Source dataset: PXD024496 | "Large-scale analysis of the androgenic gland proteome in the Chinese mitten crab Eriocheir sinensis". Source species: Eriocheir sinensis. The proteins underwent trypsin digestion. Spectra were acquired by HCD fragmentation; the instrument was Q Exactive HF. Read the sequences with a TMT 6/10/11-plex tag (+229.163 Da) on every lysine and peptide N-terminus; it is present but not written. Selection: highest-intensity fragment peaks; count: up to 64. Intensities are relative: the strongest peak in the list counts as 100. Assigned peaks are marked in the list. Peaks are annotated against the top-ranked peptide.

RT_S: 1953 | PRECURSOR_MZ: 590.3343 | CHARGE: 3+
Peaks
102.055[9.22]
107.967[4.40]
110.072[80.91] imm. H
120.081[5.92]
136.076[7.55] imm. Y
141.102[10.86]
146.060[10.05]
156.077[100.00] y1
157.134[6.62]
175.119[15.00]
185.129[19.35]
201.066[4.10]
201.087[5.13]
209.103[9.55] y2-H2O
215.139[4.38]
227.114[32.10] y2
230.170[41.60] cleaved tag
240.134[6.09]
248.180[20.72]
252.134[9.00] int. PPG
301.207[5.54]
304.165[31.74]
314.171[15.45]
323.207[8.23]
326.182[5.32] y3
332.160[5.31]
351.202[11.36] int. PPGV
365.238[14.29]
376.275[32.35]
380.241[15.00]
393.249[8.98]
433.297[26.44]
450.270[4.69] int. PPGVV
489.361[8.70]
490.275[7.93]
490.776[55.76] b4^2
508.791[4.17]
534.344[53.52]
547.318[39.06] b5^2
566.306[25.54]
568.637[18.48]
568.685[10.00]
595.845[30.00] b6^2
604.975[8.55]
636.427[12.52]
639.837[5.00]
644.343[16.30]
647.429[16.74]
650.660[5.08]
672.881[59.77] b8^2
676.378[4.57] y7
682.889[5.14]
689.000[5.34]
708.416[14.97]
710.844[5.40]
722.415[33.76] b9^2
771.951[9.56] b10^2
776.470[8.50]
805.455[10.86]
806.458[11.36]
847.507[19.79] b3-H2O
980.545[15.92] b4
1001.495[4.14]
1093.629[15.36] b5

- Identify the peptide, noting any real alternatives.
  1. DKYDLPPGVVAH (90%)

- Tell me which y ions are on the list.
  y1, y2, y3 and y7.